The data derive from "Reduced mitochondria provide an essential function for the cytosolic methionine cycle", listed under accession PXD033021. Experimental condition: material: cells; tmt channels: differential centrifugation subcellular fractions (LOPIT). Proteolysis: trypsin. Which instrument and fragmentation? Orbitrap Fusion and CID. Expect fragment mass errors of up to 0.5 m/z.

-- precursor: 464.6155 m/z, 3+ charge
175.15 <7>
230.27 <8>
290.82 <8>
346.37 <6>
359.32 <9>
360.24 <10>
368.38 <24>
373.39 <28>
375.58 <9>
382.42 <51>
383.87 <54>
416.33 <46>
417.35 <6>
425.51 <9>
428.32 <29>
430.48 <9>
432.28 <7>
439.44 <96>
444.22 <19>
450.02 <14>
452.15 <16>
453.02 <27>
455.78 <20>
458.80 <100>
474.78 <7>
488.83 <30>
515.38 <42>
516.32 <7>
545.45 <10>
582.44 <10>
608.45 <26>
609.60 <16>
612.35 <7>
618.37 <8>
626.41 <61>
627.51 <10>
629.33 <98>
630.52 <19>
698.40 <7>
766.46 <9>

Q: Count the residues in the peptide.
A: Number of residues: 10.

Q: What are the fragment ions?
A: y1 175.15, b5-H2O++ 373.39, b5++ 382.42, y6++ 383.87, y3 416.33, y3 isotope 417.35, b2 428.32, b6-H2O++ 430.48, b6++ 439.44, parent-H2O+++ 458.80, b7++ 488.83, y4 515.38, y4 isotope 516.32, b8++ 545.45, b4-H2O 608.45, y5-NH3 612.35, b4 626.41, b4 isotope 627.51, y5 629.33, y5 isotope 630.52, y6 766.46

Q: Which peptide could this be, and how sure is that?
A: [+229.1629]-VVPTHNVLQR (confidence 99%)

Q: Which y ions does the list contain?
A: y1, y3, y4, y5 and y6.

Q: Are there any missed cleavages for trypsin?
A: It has none.

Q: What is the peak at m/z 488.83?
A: The identity of the m/z 488.83 peak is b7++: the first 7 residues (VVPTHNV), charge 2+.